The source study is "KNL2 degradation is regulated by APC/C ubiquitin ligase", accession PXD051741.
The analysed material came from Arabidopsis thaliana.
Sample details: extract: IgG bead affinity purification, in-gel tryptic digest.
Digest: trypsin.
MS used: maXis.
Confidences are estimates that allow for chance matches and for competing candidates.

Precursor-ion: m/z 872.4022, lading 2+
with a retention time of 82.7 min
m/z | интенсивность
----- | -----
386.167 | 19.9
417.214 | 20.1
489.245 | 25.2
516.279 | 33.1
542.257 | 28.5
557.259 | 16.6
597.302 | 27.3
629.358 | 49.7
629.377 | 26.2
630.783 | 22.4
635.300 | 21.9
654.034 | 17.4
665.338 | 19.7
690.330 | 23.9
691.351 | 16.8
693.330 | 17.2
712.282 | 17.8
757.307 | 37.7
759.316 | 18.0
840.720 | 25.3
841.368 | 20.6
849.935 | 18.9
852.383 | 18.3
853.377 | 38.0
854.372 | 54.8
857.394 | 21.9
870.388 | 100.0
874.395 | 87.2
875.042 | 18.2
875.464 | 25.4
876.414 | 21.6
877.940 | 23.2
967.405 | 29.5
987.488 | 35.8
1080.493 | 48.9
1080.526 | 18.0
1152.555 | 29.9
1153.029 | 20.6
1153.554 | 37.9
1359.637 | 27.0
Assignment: DAGGDNNLIGQFGVGFY (strong)
Modifications: none; Molecular formula: C78H110N20O26; Monoisotopic mass: 1742.7900 Da; Precursor error: -0.1 ppm; Cleavages seen: 4 of 16; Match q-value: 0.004; Precursor neutral mass: 1742.790 Da; Termini: one end was not made by the enzyme
Identified fragments: 386.167 y3, 542.257 y5, 874.395 y8, 987.488 y9, 757.307 b8, 870.388 b9, 852.383 b9-H2O